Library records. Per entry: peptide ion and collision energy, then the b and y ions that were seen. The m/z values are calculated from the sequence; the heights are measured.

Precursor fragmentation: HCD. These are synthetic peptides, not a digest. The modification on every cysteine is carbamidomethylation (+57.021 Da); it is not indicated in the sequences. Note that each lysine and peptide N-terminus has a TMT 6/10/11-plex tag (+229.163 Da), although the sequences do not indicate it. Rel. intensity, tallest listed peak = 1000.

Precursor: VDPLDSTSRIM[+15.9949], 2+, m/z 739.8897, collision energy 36
<pre>
166.0532 (rel. 40) "y(1)+"
279.1373 (rel. 40) "y(2)+"
329.2386 (rel. 180) "b(1)+"
444.2656 (rel. 1000) "b(2)+"
541.3184 (rel. 20) "b(3)+"
600.8247 (rel. 210) "b(9)++"
654.4024 (rel. 60) "b(4)+"
657.3668 (rel. 50) "b(10)++"
710.3502 (rel. 160) "y(6)+"
769.4293 (rel. 260) "b(5)+"
825.3771 (rel. 10) "y(7)+"
856.4614 (rel. 30) "b(6)+"
957.5090 (rel. 30) "b(7)+"
1035.5139 (rel. 210) "y(9)+"
1044.5410 (rel. 10) "b(8)+"
1150.5409 (rel. 30) "y(10)+"
</pre>

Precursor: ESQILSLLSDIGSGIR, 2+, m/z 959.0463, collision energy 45
<pre>
175.1190 (rel. 510) "y(1)+"
288.2030 (rel. 40) "y(2)+"
345.2245 (rel. 80) "y(3)+"
359.2128 (rel. 500) "b(1)+"
432.2565 (rel. 50) "y(4)+"
446.2448 (rel. 450) "b(2)+"
489.2780 (rel. 120) "y(5)+"
574.3034 (rel. 1000) "b(3)+"
602.3621 (rel. 890) "y(6)+"
687.3875 (rel. 460) "b(4)+"
717.3890 (rel. 40) "y(7)+"
800.4716 (rel. 210) "b(5)+"
804.4210 (rel. 40) "y(8)+"
887.5035 (rel. 210) "b(6)+"
917.5051 (rel. 50) "y(9)+"
1000.5876 (rel. 40) "b(7)+"
1030.5891 (rel. 30) "y(10)+"
1113.6716 (rel. 20) "b(8)+"
1117.6212 (rel. 70) "y(11)+"
1230.7052 (rel. 50) "y(12)+"
1315.7307 (rel. 20) "b(10)+"
1343.7893 (rel. 30) "y(13)+"
1471.8479 (rel. 10) "y(14)+"
1558.8799 (rel. 20) "y(15)+"
</pre>

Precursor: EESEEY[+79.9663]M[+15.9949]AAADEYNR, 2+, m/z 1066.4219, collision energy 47
<pre>
175.1190 (rel. 900) "y(1)+"
289.1619 (rel. 170) "y(2)+"
359.2128 (rel. 920) "b(1)+"
452.2252 (rel. 470) "y(3)+"
488.2554 (rel. 720) "b(2)+"
575.2874 (rel. 470) "b(3)+"
581.2678 (rel. 1000) "y(4)+"
696.2947 (rel. 90) "y(5)+"
704.3300 (rel. 590) "b(4)+"
767.3318 (rel. 100) "y(6)+"
833.3726 (rel. 760) "b(5)+"
838.3690 (rel. 90) "y(7)+"
909.4061 (rel. 130) "y(8)+"
1076.4022 (rel. 160) "b(6)+"
</pre>

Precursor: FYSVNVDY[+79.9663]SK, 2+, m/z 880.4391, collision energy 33
<pre>
376.2757 (rel. 260) "y(1)+"
377.2386 (rel. 240) "b(1)+"
463.3078 (rel. 100) "y(2)+"
540.3019 (rel. 200) "b(2)+"
627.3340 (rel. 140) "b(3)+"
706.3374 (rel. 220) "y(3)+"
726.4024 (rel. 160) "b(4)+"
821.3644 (rel. 120) "y(4)+"
840.4453 (rel. 1000) "b(5)+"
920.4328 (rel. 70) "y(5)+"
939.5137 (rel. 70) "b(6)+"
1034.4757 (rel. 130) "y(6)+"
1054.5406 (rel. 190) "b(7)+"
1133.5441 (rel. 70) "y(7)+"
1220.5762 (rel. 90) "y(8)+"
1383.6395 (rel. 60) "y(9)+"
</pre>

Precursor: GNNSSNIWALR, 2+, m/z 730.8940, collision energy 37
<pre>
175.1190 (rel. 810) "y(1)+"
287.1917 (rel. 130) "b(1)+"
288.2030 (rel. 80) "y(2)+"
359.2401 (rel. 110) "y(3)+"
401.2346 (rel. 120) "b(2)+"
515.2775 (rel. 120) "b(3)+"
545.3195 (rel. 150) "y(4)+"
602.3096 (rel. 120) "b(4)+"
658.4035 (rel. 80) "y(5)+"
689.3416 (rel. 150) "b(5)+"
772.4464 (rel. 90) "y(6)+"
803.3845 (rel. 1000) "b(6)+"
859.4785 (rel. 120) "y(7)+"
916.4686 (rel. 740) "b(7)+"
946.5105 (rel. 150) "y(8)+"
1060.5535 (rel. 100) "y(9)+"
1102.5479 (rel. 220) "b(8)+"
1173.5850 (rel. 200) "b(9)+"
1174.5963 (rel. 160) "y(10)+"
</pre>

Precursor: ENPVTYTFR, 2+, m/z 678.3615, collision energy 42
<pre>
175.1190 (rel. 770) "y(1)+"
322.1874 (rel. 160) "y(2)+"
359.2128 (rel. 660) "b(1)+"
423.2350 (rel. 100) "y(3)+"
473.2557 (rel. 1000) "b(2)+"
570.3085 (rel. 210) "b(3)+"
586.2984 (rel. 90) "y(4)+"
669.3769 (rel. 300) "b(4)+"
687.3461 (rel. 100) "y(5)+"
770.4246 (rel. 240) "b(5)+"
786.4145 (rel. 30) "y(6)+"
883.4672 (rel. 220) "y(7)+"
933.4879 (rel. 40) "b(6)+"
997.5101 (rel. 170) "y(8)+"
1034.5356 (rel. 20) "b(7)+"
</pre>

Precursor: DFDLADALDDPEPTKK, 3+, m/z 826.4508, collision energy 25
<pre>
345.1971 (rel. 10) "b(1)+"
376.2757 (rel. 20) "y(1)+"
466.3207 (rel. 120) "y(4)++"
579.3683 (rel. 1000) "y(6)++"
607.2925 (rel. 50) "b(3)+"
636.8818 (rel. 130) "y(7)++"
720.3766 (rel. 10) "b(4)+"
786.4559 (rel. 70) "y(10)++"
791.4137 (rel. 20) "b(5)+"
879.4879 (rel. 10) "y(12)++"
906.4406 (rel. 60) "b(6)+"
931.6341 (rel. 20) "y(4)+"
936.0300 (rel. 50) "y(13)++"
977.4777 (rel. 20) "b(7)+"
1067.0776 (rel. 10) "y(15)++"
1090.5618 (rel. 10) "b(8)+"
1157.7294 (rel. 10) "y(6)+"
1205.5887 (rel. 60) "b(9)+"
1320.6157 (rel. 260) "b(10)+"
1546.7111 (rel. 10) "b(12)+"
</pre>

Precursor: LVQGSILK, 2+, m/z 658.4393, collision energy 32
<pre>
343.2543 (rel. 1000) "b(1)+"
376.2757 (rel. 540) "y(1)+"
442.3227 (rel. 630) "b(2)+"
489.3598 (rel. 320) "y(2)+"
570.3813 (rel. 310) "b(3)+"
602.4438 (rel. 100) "y(3)+"
627.4027 (rel. 110) "b(4)+"
689.4759 (rel. 120) "y(4)+"
714.4348 (rel. 140) "b(5)+"
746.4974 (rel. 330) "y(5)+"
827.5188 (rel. 110) "b(6)+"
874.5559 (rel. 240) "y(6)+"
940.6029 (rel. 80) "b(7)+"
973.6243 (rel. 140) "y(7)+"
</pre>

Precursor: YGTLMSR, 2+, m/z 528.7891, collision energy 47
<pre>
175.1190 (rel. 860) "y(1)+"
262.1510 (rel. 140) "y(2)+"
304.1653 (rel. 20) "y(5)++"
393.2336 (rel. 200) "b(1)+"
450.2550 (rel. 440) "b(2)+"
506.2755 (rel. 80) "y(4)+"
551.3027 (rel. 1000) "b(3)+"
607.3232 (rel. 40) "y(5)+"
664.3867 (rel. 370) "b(4)+"
795.4272 (rel. 40) "b(5)+"
</pre>